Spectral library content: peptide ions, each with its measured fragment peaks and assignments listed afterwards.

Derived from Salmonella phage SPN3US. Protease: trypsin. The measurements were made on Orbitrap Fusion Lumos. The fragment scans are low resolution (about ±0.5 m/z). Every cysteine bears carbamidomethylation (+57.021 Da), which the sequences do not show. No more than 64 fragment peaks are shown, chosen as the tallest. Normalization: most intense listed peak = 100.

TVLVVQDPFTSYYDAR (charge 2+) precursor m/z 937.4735
120.13 33% <immonium F>, 129.11 9%, 143.19 8%, 171.16 15%, 173.19 37% <a2>, 175.22 11% <y1>, 185.22 25%, 188.17 15%, 198.23 12%, 199.25 11%
201.14 81% <b2>, 202.17 11%, 213.18 29%, 214.22 7%, 216.13 23%, 227.19 7%, 228.20 8% <y2-H2O>, 229.17 7%, 244.12 11%, 246.22 48% <y2>
247.20 10%, 249.17 10%, 269.19 10%, 277.18 14%, 282.23 10%, 296.27 8% <b3-H2O>, 300.24 7%, 312.22 9%, 314.25 100% <b3>, 315.26 20%
327.24 7%, 343.17 14% <y3-H2O>, 345.16 14%, 346.26 8%, 360.25 8%, 363.22 10%, 376.25 13%, 378.14 9%, 385.27 14% <a4>, 386.32 7%
395.43 10% <b4-H2O>, 400.23 15%, 401.28 10%, 413.32 34% <b4>, 414.27 15%, 447.31 9%, 475.26 13%, 512.32 8% <b5>, 555.27 7%, 560.41 7% <y9 2+>
588.28 7%, 594.20 17%, 707.20 15%, 775.30 8%, 875.48 8% <y7>, 969.40 7%, 1119.52 62% <y9>, 1120.51 81%, 1121.60 12%, 1181.40 24%
1234.61 9% <y10>, 1235.55 14%, 1363.55 11%, 1462.67 8%
How sure: confident, 99%

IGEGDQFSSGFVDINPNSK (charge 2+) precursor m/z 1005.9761
120.06 10% <immonium F>, 129.17 9% <y1-H2O>, 147.11 11% <y1>, 171.06 9% <b2>, 175.15 6%, 184.15 6%, 187.01 12%, 212.22 14%, 221.10 13%, 234.17 13% <y2>
244.13 17%, 249.11 8%, 262.16 7%, 284.14 10%, 298.25 7%, 299.12 10%, 301.07 12%, 302.16 6%, 331.12 10% <y3-NH3>, 333.16 8%
341.12 11%, 348.13 12% <y3>, 359.07 15%, 360.18 6%, 363.12 8%, 385.15 6%, 412.10 7%, 413.12 10%, 426.23 6%, 427.15 13% <y4-H2O>
428.17 21% <y4-NH3>, 429.13 7% <y4-NH3 iso1>, 430.13 10%, 445.17 100% <y4>, 446.19 32% <y4 iso1>, 470.13 7%, 471.23 6%, 472.18 14% <b5>, 473.26 6%, 487.18 7%
488.19 8%, 489.19 8%, 524.19 6%, 541.20 9% <y5-H2O>, 542.20 14% <y5-NH3>, 543.22 6% <y5-NH3 iso1>, 559.22 63% <y5>, 560.17 22% <y5 iso1>, 582.30 7% <b6-H2O>, 630.30 8%
634.17 6%, 672.36 16% <y6>, 673.41 8% <y6 iso1>, 702.24 6%, 717.24 11%, 787.29 18% <y7>, 788.28 12%, 886.46 11% <y8>, 887.57 8% <y8 iso1>, 901.23 9%
1091.41 10%, 1178.51 8%, 1264.40 8%, 1265.49 10%
How sure: confident, 99%